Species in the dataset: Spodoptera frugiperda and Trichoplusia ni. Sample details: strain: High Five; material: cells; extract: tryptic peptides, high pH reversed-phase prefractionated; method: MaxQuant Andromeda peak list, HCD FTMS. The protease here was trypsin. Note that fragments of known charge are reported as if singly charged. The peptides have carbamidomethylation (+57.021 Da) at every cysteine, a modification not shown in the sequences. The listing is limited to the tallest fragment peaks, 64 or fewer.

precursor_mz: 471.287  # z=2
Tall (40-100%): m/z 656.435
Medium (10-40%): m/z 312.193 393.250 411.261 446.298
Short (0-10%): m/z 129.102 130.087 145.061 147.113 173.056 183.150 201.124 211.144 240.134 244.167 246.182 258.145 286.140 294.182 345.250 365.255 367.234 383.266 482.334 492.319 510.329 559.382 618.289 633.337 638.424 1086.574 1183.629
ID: DGIPLTVVK (prob. 99%)
Intensity explained: 86% | Cleavages seen: 7 of 8 | Protein's organism: Trichoplusia ni
Peaks accounted for:
- y6, 656.435
- int PLTV, 411.261
- int PLT, 312.193
- y4, 446.298
- int PLTVV, 510.329
- y5, 559.382
- int PLT-18, 294.182
- a3, 258.145
- int IP, 211.144
- int IP-28, 183.150
- y3, 345.250
- b2, 173.056
- y2, 246.182
- y6-18, 638.424
- b3, 286.140
- y1, 147.113
- int TV, 201.124
- y1-18, 129.102
- a2, 145.061
- y1-17, 130.087